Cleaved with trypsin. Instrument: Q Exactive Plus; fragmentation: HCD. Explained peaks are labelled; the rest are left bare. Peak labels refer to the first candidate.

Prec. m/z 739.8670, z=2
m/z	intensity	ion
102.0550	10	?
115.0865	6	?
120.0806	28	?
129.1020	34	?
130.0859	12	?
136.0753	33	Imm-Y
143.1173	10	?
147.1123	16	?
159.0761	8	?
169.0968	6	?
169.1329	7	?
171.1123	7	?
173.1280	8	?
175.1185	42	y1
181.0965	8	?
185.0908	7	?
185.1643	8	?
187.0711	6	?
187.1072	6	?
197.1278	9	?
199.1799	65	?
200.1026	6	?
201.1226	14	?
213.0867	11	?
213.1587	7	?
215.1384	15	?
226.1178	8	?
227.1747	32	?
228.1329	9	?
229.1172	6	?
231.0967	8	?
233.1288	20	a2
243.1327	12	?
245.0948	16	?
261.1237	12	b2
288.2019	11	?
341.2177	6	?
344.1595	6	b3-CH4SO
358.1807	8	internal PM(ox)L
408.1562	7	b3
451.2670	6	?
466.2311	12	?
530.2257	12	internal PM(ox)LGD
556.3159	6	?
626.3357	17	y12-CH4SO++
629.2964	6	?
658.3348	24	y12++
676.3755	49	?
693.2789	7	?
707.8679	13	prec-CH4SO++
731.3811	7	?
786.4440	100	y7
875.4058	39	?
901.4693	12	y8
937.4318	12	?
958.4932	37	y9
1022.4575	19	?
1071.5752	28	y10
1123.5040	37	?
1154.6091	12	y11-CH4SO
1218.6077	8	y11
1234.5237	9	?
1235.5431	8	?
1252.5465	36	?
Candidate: YPM(ox)LGDPTTQLAR (99%)
Elemental formula: C64H103N17O21S
Monoisotopic mass: 1477.7235 Da
Precursor error: -2.7 ppm
Observed mass: 1477.719 Da
Residues the ladder does not order: P7-A12